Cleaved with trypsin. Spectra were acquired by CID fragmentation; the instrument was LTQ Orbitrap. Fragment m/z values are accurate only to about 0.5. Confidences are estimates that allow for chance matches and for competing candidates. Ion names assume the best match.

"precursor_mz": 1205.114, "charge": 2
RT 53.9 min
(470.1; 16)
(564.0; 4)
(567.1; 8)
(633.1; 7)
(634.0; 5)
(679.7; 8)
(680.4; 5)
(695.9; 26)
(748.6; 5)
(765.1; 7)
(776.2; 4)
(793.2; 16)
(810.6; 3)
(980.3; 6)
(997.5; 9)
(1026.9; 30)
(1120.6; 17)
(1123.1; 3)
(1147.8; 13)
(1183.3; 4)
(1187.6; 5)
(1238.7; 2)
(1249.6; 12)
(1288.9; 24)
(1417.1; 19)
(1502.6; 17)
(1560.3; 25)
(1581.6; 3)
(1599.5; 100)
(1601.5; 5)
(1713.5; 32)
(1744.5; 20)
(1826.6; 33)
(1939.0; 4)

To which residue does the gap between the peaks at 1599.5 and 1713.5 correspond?
Delta = 114.0; match: asparagine (N) (residue mass 114.0).

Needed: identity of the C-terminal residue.
Lysine, symbol K.

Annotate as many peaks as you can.
997.5 y(8); 1502.6 y(12); 1599.5 y(13) +P; 1713.5 y(14) +N; 1826.6 y(15) +L; 1026.9 y(17)(2+) +IL; 1147.8 y(19)(2+) +QL; 470.1 b(4); 810.6 b(7) +LLN; 1120.6 b(10) +PNV; 1249.6 b(11) +E; 980.3 y(8)-NH3; 1581.6 y(13)-H2O; 793.2 b(7)-NH3

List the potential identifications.
DQLILLNPNVEYYWDLTGDK
Confidence in the match: very strong
Not ruled out: -

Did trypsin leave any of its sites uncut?
The peptide contains none.

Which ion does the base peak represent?
The ion at m/z 1599.5 is y(13), corresponding to the last 13 residues (PNVEYYWDLTGDK), charge 1+.